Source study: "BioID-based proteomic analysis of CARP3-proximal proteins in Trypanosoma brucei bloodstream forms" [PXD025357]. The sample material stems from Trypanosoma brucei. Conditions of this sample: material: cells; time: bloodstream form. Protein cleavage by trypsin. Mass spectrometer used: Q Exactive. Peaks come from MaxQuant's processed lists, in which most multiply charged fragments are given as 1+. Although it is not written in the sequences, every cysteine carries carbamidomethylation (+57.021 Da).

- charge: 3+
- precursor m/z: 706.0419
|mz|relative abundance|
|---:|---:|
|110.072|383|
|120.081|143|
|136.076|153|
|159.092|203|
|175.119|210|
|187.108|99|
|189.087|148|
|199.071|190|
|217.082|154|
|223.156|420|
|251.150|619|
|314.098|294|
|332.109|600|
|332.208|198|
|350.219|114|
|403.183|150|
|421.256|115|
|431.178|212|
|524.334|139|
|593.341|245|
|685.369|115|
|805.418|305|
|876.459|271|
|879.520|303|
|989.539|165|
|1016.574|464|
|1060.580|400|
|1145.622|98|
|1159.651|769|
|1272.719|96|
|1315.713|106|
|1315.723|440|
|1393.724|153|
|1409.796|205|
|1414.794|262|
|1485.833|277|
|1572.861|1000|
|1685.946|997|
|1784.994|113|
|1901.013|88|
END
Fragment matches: y1 (175.119), y4 (524.334), y8 (879.520), y9 (1016.574), y10 (1145.622), y12 (1315.723), y13 (1414.794), y14 (1485.833), y15 (1572.861), y16 (1685.946), b2 (217.082), b3 (332.109), b4 (431.178), b2-H2O (199.071), b3-H2O (314.098), a2 (189.087), a4 (403.183), HI-CO internal (223.156), HI internal (251.150), VHI internal (350.219), AVHI internal (421.256), H immonium (110.072)
Match: DTDVLSAVGLEHGQAVHIVR (high, 99%)
Formula: C91H150N28O30 | Calculated mass: 2115.1073 Da | Precursor error: -1.6 ppm | Explained intensity: 66% | Bond coverage: 12 of 19 | Protein: Ubiquitin-like protein DSK2, putative (Tb10.70.2220, Q38BA3) | Protein positions: 53-72 | Organism: Trypanosoma brucei | Observed mass: 2115.104 Da